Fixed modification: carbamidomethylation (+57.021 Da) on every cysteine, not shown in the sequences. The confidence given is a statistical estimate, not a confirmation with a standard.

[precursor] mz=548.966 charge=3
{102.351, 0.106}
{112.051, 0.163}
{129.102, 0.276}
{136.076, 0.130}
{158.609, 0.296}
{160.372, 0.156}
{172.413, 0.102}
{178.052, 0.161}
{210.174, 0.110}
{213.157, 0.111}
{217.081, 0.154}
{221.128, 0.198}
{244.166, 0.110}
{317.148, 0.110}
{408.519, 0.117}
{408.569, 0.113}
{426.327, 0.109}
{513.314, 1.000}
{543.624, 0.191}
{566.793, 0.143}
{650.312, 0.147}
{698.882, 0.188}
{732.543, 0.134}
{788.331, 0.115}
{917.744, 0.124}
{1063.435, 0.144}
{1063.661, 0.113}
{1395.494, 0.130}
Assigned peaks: 513.314 y4+, 698.882 y11++, 566.793 b9++, 221.128 a2+
Assignment: TFDRLKNEQPQIR 0.60

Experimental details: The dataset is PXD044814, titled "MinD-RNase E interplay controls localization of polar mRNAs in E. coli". The sample derives from Escherichia coli. Sample conditions: strain: chi1488 (minicell-producing); material: minicells (cell poles); extract: anti-GFP pull-down of MS2-GFP-bound RNA, on-bead tryptic digest. Protease: trypsin. The peptides were measured on Q Exactive Plus. The software merged each recognised isotope cluster into one peak at charge 1.